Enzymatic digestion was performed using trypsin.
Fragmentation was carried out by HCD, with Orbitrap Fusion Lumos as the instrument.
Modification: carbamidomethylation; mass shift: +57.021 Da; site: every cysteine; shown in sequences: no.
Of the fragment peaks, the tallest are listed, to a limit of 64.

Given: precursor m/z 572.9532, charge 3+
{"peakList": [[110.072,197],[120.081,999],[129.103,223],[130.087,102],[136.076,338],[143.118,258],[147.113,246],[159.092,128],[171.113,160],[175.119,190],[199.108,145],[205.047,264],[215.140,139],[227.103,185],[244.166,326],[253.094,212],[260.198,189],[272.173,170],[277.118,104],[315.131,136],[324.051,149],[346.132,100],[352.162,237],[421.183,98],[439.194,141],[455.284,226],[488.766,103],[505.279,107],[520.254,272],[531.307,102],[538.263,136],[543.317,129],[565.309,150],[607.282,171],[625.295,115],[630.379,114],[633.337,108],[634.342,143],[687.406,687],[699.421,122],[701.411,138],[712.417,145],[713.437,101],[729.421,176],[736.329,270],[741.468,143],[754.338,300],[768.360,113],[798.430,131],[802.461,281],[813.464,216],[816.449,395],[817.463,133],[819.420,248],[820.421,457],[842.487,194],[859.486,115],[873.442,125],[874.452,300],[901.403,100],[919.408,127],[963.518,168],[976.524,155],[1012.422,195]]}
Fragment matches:
147.11 → y1
260.20 → y2
630.38 → y5
687.41 → y6
816.45 → y7
963.52 → y8
253.09 → b2
352.16 → b3
439.19 → b4
538.26 → b5
625.30 → b6
754.34 → b7
901.40 → b8
129.10 → y1-H2O
130.09 → y1-NH3
798.43 → y7-H2O
421.18 → b4-H2O
520.25 → b5-H2O
607.28 → b6-H2O
736.33 → b7-H2O
277.12 → EF internal
315.13 → EGQ internal
110.07 → Imm-H
120.08 → Imm-F
Candidates, best first:
1. DHVSVSEFEGQE(+14.02)VLK (0.85)
Mass error: +0.7 ppm
Bond coverage: 11 of 14
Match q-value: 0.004
Observed mass: 1715.838 Da
Order not fixed by the main ion series: D1-H2, Q11-V13